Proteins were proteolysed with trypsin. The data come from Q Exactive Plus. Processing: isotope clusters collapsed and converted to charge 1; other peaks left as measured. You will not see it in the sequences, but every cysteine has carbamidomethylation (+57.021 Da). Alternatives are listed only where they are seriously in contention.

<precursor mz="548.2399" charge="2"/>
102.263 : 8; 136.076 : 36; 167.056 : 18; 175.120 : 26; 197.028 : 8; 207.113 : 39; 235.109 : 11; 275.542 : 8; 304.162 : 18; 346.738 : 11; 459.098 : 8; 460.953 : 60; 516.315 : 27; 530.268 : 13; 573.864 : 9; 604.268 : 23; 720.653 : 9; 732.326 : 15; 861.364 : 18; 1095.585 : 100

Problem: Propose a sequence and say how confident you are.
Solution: AYEQANDER, confident, 99%

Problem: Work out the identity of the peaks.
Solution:
* 136.076 = immonium Y
* 175.120 = y1
* 207.113 = a2
* 235.109 = b2
* 304.162 = y2
* 604.268 = y5
* 732.326 = y6
* 861.364 = y7

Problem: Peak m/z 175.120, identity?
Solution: At m/z 175.120 the ion is y1, which denotes the last residue (R), charge 1+.

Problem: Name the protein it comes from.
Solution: RecBCD enzyme subunit RecB (recB, A0A5E5QZR5), residues 830 to 838; it is shared, with other genes numbering 1.

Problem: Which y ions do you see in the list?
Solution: y1, y2, y5, y6 and y7.

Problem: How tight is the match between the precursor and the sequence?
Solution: By calculation the m/z is 548.2387, which means an error of +2.2 ppm.